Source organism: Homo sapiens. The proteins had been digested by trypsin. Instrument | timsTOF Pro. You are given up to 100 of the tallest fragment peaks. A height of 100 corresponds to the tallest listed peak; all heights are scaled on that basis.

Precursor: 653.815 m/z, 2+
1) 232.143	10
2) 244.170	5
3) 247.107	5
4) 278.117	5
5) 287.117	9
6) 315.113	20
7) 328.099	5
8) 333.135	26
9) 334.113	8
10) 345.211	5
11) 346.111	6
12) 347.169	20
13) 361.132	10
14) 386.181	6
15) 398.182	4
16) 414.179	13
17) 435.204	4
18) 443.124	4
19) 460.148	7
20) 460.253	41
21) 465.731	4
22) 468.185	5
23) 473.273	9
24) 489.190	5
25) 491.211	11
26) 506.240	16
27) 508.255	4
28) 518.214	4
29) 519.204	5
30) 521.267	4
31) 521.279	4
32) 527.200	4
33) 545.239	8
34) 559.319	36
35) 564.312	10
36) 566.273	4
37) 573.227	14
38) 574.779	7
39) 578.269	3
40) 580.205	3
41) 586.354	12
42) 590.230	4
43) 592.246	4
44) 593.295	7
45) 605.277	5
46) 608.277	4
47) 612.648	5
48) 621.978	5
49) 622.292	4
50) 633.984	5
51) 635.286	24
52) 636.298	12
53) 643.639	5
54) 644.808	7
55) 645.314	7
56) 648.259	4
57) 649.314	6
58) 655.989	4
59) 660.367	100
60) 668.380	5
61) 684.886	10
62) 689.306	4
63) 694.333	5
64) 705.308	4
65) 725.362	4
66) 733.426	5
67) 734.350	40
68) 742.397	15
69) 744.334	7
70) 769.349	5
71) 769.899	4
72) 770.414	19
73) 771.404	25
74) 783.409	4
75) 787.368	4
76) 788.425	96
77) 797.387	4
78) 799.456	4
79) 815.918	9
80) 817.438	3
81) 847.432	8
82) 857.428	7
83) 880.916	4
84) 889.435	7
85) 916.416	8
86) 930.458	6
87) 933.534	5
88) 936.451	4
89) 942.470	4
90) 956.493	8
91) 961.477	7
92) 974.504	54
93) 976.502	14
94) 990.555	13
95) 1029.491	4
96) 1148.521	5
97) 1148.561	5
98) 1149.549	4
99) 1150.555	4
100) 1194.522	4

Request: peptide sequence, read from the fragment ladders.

Charge 2+ and m/z 653.815 put the neutral mass of the precursor at 1305.615 Da.

y ions in order from the C-terminus, measured from water plus a proton (19.018):
y2 232.143: +213.125 = possibly G + R, or N + V (order not shown)
y3 347.169: +115.026 = D
y4 460.253: +113.084 = L/I
y5 559.319: +99.066 = V
y6 660.367: +101.048 = T
y7 788.425: +128.058 = Q
y8 974.504: +186.079 = W
y9 1148.561: +174.057 = C(+71.04)
Final y -> MH+: 158.06 = possibly A + S, or G + T (order not shown)

Putting the steps together: [158.06]C[+71.0371]WQTVLD[213.125]. This is not a full sequence. Read L as L or I.

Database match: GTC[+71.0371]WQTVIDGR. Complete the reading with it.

158.06: GT, 158.069 by calculation
213.125: GR, 213.123 by calculation
The peptide's calculated mass is 1305.614 Da.

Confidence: 99%
Peak labels: 232.143: y2+, 315.113: b3-H2O+, 347.169: y3+, 361.132: int. C[+71.0371]W, 460.253: y4+, 489.190: int. C[+71.0371]WQ, 491.211: a4+, 519.204: b4+, 559.319: y5+, 566.273: y9-NH3++, 574.779: y9++, 644.808: p-H2O++, 645.314: p-H2O++ 13C, 660.367: y6+, 770.414: y7-H2O+, 771.404: y7-NH3+, 788.425: y7+, 956.493: y8-H2O+, 974.504: y8+, 1148.561: y9+